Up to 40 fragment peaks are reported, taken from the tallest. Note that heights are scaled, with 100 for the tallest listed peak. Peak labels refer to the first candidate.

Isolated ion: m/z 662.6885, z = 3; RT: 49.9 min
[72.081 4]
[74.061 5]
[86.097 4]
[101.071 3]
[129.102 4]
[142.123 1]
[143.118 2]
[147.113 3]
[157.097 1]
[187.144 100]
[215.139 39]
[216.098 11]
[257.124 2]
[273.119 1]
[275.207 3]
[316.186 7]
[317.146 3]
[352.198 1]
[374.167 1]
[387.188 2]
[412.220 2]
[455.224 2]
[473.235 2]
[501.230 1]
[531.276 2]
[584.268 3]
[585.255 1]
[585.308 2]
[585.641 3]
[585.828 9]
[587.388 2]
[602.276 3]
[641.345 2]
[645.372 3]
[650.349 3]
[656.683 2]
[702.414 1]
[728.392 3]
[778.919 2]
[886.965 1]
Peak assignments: 147.113 = y1 +K | 74.061 = y1++ | 275.207 = y2 +K | 587.388 = y5 +QAI | 702.414 = y6 +D | 585.828 = y11++ | 650.349 = y12++ +E | 728.392 = y14++ +GV | 778.919 = y15++ +T | 215.139 = b2 +TI | 316.186 = b3 +T | 531.276 = b5 +NT | 129.102 = y1-H2O | 641.345 = y12-H2O++ | 412.220 = b4-H2O | 187.144 = a2 | 656.683 = precursor-H2O+++ | 157.097 = GV internal | 216.098 = TN internal | 273.119 = NTG internal | 317.146 = TNT internal | 374.167 = TNTG internal | 387.188 = TGVE internal | 584.268 = PGTNVD internal | 72.081 = immonium V | 86.097 = immonium L/I | 101.071 = immonium Q
Sequence: TITNTGVEPGTNVDQAIKK
Certainty: high, 99%
Modifications: none | Chemical formula: C84H144N24O31 | Calculated mass: 1985.0429 Da | Precursor mass error: +0.4 ppm | Cleavages seen: 10 of 18 | Taxon: Cryptococcus neoformans | Stretches of unproven order: T1-I2, G6-V7, P9-V13, Q15-I17

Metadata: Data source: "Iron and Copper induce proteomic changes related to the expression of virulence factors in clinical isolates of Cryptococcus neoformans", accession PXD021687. The sample under study is from Cryptococcus neoformans VNI. Recorded for this sample: strain: clinical isolate 2807 (VNI); material: cytoplasmic protein extract of yeast cells; medium: minimal medium. Cleavage enzyme: trypsin. Measurements were performed with Q Exactive HF as the instrument.